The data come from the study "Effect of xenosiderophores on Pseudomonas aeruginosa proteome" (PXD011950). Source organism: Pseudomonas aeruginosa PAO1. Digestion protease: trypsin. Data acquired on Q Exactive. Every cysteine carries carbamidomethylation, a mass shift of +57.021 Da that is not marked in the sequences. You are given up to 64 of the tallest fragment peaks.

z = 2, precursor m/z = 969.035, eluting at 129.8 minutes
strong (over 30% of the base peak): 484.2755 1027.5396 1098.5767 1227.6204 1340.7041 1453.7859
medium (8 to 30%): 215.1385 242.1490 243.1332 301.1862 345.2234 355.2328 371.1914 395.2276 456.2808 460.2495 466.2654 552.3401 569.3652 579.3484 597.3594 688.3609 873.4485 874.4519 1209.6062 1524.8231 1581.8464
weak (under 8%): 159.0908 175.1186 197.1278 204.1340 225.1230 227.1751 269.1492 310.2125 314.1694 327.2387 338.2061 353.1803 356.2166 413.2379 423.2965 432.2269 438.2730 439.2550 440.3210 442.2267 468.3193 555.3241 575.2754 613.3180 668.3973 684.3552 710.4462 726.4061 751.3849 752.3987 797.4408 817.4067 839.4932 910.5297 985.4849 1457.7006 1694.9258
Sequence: EILGALLEAPLELDDGLR, 99%
Calculated mass: 1936.0517 Da | Cleavages seen: 14 of 17 | Species: Pseudomonas aeruginosa
Explained peaks: 1027.5396 (y9); 1227.6204 (y11); 1340.7041 (y12); 1098.5767 (y10); 1453.7859 (y13); 484.2755 (b5); 345.2234 (y3); 597.3594 (b6); 466.2654 (b5-H2O); 243.1332 (b2); 215.1385 (a2); 1581.8464 (y15); 242.1490 (internal-LGA); 395.2276 (b4-H2O); 456.2808 (a5); 460.2495 (y4); 355.2328 (internal-ILGA); 569.3652 (a6); 1209.6062 (y11-H2O); 579.3484 (b6-H2O); 1524.8231 (y14); 688.3609 (y6); 338.2061 (b3-H2O); 356.2166 (b3); 314.1694 (internal-LEA); 839.4932 (b8); 575.2754 (y5); 710.4462 (b7); 175.1186 (y1); 413.2379 (b4); 1694.9258 (y16); 817.4067 (y7); 227.1751 (internal-IL); 225.1230 (b2-H2O); 910.5297 (b9)